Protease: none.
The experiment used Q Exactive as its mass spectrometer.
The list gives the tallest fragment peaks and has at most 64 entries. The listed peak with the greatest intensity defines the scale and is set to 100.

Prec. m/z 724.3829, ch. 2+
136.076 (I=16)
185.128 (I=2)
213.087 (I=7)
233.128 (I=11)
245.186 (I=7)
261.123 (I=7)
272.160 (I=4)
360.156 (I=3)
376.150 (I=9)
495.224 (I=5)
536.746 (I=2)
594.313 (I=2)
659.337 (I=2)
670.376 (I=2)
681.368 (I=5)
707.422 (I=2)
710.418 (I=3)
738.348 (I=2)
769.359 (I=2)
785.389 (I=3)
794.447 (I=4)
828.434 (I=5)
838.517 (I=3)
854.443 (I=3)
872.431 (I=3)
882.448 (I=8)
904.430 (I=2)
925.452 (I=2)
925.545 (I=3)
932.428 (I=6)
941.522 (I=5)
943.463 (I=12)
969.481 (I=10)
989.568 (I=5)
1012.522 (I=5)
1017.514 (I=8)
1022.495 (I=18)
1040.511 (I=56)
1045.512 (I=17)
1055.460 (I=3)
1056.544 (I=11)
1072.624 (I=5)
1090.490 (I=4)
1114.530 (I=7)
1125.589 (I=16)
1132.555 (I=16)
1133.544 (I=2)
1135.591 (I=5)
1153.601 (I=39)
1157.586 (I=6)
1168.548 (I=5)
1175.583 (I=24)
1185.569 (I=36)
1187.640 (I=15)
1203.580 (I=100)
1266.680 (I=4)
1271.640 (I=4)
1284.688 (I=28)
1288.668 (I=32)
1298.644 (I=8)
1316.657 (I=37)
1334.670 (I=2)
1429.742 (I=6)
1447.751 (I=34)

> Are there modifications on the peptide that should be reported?
No modification to report.

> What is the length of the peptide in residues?
13 residues long.

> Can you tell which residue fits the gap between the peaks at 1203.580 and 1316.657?
Difference 113.077, in line with leucine or isoleucine (L/I) (residue mass 113.084).

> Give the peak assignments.
* 136.076 = Imm-Y
* 185.128 = int AI
* 213.087 = int PD
* 233.128 = a2
* 245.186 = y2
* 261.123 = b2
* 272.160 = int LSA
* 360.156 = int PDF
* 376.150 = b3
* 594.313 = y11^2
* 710.418 = y7
* 738.348 = b6
* 838.517 = y8
* 904.430 = a8
* 925.545 = y9
* 932.428 = b8
* 1017.514 = a9
* 1045.512 = b9
* 1072.624 = y10
* 1114.530 = b10-H2O
* 1132.555 = b10
* 1175.583 = a11
* 1185.569 = b11-H2O
* 1187.640 = y11
* 1203.580 = b11
* 1266.680 = y12-H2O
* 1284.688 = y12
* 1288.668 = a12
* 1298.644 = b12-H2O
* 1316.657 = b12
* 1447.751 = parent

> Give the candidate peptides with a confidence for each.
YPDFSKGHLSAIL
Assignment confidence: confident
Lower-ranked matches: none close

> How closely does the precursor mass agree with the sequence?
The mass error is +0.4 ppm, as the calculated m/z is 724.3826.

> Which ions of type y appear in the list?
y2, y7, y8, y9, y10, y11 and y12.

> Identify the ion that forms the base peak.
The peak at m/z 1203.580 is b11: the first 11 residues (YPDFSKGHLSA), charge 1+.

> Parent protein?
Tumor necrosis factor alpha-induced protein 2 (TNFAIP2, Q03169), residues 604 to 616.